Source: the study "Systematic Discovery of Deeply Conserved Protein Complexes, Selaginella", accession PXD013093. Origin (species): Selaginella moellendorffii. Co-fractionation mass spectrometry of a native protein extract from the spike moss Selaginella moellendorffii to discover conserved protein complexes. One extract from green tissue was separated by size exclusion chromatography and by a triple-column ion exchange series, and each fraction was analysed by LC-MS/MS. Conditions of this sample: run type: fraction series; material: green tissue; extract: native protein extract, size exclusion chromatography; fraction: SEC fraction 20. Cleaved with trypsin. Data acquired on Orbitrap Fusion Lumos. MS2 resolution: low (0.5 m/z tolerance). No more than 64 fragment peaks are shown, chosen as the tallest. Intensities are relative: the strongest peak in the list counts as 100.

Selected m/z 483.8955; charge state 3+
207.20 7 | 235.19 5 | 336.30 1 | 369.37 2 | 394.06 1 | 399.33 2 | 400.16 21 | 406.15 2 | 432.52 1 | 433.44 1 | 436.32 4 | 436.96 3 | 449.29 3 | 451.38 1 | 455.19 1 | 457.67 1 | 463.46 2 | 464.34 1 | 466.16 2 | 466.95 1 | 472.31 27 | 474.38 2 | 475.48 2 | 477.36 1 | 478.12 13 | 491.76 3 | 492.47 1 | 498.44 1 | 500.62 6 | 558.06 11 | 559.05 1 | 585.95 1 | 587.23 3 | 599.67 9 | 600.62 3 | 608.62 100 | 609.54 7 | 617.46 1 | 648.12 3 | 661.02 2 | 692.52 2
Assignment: SFTDQGTSQVHSR, probability 99%
Chemical formula: C59H92N20O23 | Theoretical neutral mass: 1448.6644 Da | Bond coverage: 4 of 12 | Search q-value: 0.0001 | Measured neutral mass: 1448.665 Da | Residues the ladder does not order: S1-F2, D4-Q5, G6-T7, S8-R13
Ions assigned:
207.20 7 = a2 | 235.19 5 = b2 | 336.30 1 = none | 369.37 2 = b7^2 | 394.06 1 = none | 399.33 2 = none | 400.16 21 = none | 406.15 2 = none | 432.52 1 = none | 433.44 1 = none | 436.32 4 = y8^2 | 436.96 3 = none | 449.29 3 = none | 451.38 1 = none | 455.19 1 = none | 457.67 1 = none | 463.46 2 = none | 464.34 1 = none | 466.16 2 = none | 466.95 1 = none | 472.31 27 = none | 474.38 2 = none | 475.48 2 = none | 477.36 1 = none | 478.12 13 = parent-H2O^3 | 491.76 3 = none | 492.47 1 = none | 498.44 1 = none | 500.62 6 = none | 558.06 11 = y10^2 | 559.05 1 = none | 585.95 1 = none | 587.23 3 = none | 599.67 9 = y11-H2O^2 or y11-NH3^2 | 600.62 3 = none | 608.62 100 = y11^2 | 609.54 7 = none | 617.46 1 = none | 648.12 3 = none | 661.02 2 = none | 692.52 2 = none